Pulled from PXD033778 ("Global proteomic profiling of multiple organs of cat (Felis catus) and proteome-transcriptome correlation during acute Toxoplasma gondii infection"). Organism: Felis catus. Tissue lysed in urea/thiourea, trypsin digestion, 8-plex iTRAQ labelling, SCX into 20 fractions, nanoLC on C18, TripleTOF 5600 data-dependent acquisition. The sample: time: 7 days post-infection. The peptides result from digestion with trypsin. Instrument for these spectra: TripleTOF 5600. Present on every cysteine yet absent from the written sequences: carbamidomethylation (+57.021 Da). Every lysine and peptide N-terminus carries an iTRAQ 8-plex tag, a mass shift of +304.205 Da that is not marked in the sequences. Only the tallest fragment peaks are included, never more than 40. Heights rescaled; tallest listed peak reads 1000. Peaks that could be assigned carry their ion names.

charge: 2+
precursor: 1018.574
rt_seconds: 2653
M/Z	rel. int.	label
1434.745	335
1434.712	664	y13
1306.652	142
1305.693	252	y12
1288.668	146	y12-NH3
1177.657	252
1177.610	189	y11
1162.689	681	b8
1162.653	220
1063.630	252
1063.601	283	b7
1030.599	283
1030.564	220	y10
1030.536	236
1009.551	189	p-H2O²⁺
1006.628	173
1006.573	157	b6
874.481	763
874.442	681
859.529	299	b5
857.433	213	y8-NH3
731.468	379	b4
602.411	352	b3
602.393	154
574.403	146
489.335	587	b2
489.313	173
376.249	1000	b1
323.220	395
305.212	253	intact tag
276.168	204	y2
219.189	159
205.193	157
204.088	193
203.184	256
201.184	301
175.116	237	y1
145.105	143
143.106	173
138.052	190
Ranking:
- ALLEQFGVPLTGTETR [0.99]
Modifications: only the fixed ones | Elemental formula: C84[13C]7H150N23[15N]O28 | Calculated monoisotopic mass: 2035.1257 Da | Share of listed intensity explained: 52% | Backbone bonds with an ion: 10 of 15 | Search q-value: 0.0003 | From protein: Exo/endonuclease G (EXOG, A0ABI7WNC1) | Species: Felis catus | Measured neutral mass: 2035.133 Da | Residues the ladder does not order: P9-E14